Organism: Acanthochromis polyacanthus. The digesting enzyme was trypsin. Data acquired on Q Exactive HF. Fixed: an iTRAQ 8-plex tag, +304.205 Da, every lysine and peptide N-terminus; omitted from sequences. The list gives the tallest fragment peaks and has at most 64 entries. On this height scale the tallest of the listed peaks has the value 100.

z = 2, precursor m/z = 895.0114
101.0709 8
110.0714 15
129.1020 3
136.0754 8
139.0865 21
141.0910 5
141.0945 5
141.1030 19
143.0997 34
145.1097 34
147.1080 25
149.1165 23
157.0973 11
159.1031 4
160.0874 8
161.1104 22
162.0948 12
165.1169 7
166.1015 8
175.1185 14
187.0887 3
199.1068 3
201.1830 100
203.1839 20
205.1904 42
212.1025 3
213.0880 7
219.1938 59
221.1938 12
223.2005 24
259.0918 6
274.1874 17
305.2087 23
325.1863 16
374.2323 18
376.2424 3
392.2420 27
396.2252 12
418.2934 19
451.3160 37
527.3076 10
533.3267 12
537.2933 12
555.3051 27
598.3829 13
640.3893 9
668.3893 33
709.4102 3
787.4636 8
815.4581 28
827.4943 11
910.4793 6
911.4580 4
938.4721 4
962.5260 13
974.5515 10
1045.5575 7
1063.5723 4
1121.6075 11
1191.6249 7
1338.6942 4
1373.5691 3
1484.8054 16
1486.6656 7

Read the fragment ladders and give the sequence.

The precursor ion (m/z 895.0114, charge 2+) has a neutral mass of 1788.008 Da.

y ions: C-terminus first, starting mass water plus a proton (19.018):
y1 451.3160: +432.2982 = K(+304.21)
y2 598.3829: +147.0669 = F
y4 827.4943: +229.1114 = a mass that would fit Q + T
y5 974.5515: +147.0572 = F
Delta (MH+ - last y): 814.46 = an unresolved gap

The b ladder begins at 1.007 (a proton) and is read from the N-terminus:
b1 392.2420: +391.2347 = S with the terminal +304.21
b2 555.3051: +163.0631 = Y
b3 668.3893: +113.0842 = L/I
b4 815.4581: +147.0688 = F
b5 962.5260: +147.0679 = F
b6 1063.5723: +101.0463 = T
b7 1191.6249: +128.0526 = Q
b8 1338.6942: +147.0693 = F
Last b ion to whole peptide (MH+, less water): 432.31 = K(+304.21)

The matched peptide is SYLFFTQFK, calculated mass 1788.007 Da. The ladders do not distinguish L from I.

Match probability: 0.99
Explained peaks: immonium Q = 101.0709 | immonium Y = 136.0754 | tag ion = 305.2087 | b1 = 392.2420 | y1 = 451.3160 | a2 = 527.3076 | b2-18 = 537.2933 | b2 = 555.3051 | y2 = 598.3829 | a3 = 640.3893 | b3 = 668.3893 | y3-17 = 709.4102 | a4 = 787.4636 | b4 = 815.4581 | y4 = 827.4943 | b5 = 962.5260 | y5 = 974.5515 | b6-18 = 1045.5575 | b6 = 1063.5723 | b7 = 1191.6249 | b8 = 1338.6942